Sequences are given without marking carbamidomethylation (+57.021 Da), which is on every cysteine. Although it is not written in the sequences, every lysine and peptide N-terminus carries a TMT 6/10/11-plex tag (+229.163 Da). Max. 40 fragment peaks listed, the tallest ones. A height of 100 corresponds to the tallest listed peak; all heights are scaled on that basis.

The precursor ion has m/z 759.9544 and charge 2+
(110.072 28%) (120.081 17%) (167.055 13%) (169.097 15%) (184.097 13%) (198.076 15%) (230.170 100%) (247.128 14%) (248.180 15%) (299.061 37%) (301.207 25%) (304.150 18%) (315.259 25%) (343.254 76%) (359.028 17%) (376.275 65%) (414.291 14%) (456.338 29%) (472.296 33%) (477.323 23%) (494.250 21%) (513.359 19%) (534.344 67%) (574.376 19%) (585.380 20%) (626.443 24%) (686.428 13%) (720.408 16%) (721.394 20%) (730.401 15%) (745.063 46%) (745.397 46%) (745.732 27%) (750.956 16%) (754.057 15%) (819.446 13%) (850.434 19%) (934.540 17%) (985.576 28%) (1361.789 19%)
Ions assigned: [(230.170, "intact tag"), (315.259, "a1"), (343.254, "b1"), (376.275, "y1"), (472.296, "b2"), (477.323, "y2"), (534.344, "y3"), (585.380, "b3"), (686.428, "b4"), (720.408, "y5"), (750.956, "parent-18^2"), (934.540, "y7"), (985.576, "b7")]
Top candidate: LEITLADGTK (0.90)
Mods: only the fixed ones; Monoisotopic mass: 1517.9071 Da; Precursor mass error: -8.4 ppm; Bonds covered: 8 of 9; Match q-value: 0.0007; Order taken from the database: A6-D7

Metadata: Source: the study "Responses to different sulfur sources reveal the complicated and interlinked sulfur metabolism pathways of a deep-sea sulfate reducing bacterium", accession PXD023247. The sample under study is from Oceanidesulfovibrio marinus. Experimental condition: run type: fraction series; strain: CS1; material: cells. Proteolysis was carried out with trypsin. For these measurements the instrument was Q Exactive Plus and fragmentation was done by HCD.